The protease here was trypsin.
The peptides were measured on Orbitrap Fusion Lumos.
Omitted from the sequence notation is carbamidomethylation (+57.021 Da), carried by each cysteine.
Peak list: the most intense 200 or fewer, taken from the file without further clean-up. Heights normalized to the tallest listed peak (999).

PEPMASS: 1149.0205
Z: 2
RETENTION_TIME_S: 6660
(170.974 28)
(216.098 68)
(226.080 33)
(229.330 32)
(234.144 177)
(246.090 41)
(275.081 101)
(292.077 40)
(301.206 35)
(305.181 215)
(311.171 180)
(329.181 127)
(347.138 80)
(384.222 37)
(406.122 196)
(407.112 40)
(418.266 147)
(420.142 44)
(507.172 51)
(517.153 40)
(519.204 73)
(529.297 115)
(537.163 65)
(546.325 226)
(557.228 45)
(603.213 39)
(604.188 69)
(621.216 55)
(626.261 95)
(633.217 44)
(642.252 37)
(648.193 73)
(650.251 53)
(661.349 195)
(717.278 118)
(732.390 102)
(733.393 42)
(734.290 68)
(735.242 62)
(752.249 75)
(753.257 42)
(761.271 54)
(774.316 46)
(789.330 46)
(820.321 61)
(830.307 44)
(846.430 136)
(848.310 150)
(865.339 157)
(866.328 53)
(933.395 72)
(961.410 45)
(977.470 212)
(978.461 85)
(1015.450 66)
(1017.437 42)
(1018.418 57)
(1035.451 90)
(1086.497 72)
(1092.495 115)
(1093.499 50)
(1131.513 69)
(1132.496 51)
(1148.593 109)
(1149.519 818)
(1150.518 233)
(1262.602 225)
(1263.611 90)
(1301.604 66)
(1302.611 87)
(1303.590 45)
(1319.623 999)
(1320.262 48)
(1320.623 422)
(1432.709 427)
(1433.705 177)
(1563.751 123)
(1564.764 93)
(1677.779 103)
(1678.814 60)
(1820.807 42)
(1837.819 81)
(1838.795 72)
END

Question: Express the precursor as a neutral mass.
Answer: 2296.026 Da = 2 × (m/z − 1.00728).

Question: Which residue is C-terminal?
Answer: K = lysine.

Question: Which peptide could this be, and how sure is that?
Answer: ISQMCNMLGLGDMNADQLASK
Confidence in the match: high, 99%

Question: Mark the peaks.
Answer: {"216.098": "internal SQ", "234.144": "y2", "246.090": "internal NM", "275.081": "internal CN", "292.077": "internal MC", "305.181": "y3", "311.171": "b3-H2O", "329.181": "b3", "347.138": "internal SQM", "406.122": "internal MCN", "418.266": "y4", "507.172": "internal SQMC", "519.204": "internal CNML", "529.297": "y5-NH3", "537.163": "internal MCNM", "546.325": "y5", "661.349": "y6", "717.278": "b6-NH3", "732.390": "y7", "733.393": "y7 iso1", "734.290": "b6", "846.430": "y8", "848.310": "b7-NH3", "865.339": "b7", "977.470": "y9", "1017.437": "b9-H2O", "1018.418": "b9-NH3", "1035.451": "b9", "1092.495": "y10", "1093.499": "y10 iso1", "1132.496": "y11-NH3", "1262.602": "y12", "1263.611": "y12 iso1", "1301.604": "y13-H2O", "1302.611": "y13-NH3", "1319.623": "y13", "1320.623": "y13 iso1", "1432.709": "y14", "1433.705": "y14 iso1", "1563.751": "y15", "1564.764": "y15 iso1", "1677.779": "y16", "1820.807": "y17-NH3", "1837.819": "y17"}

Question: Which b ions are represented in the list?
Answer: b3, b6, b7 and b9.

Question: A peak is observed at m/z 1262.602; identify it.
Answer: mz=1262.602; ion=y12; description=the last 12 residues (LGDMNADQLASK), charge 1+

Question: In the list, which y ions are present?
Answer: y2, y3, y4, y5, y6, y7, y8, y9, y10, y12, y13, y14, y15, y16 and y17.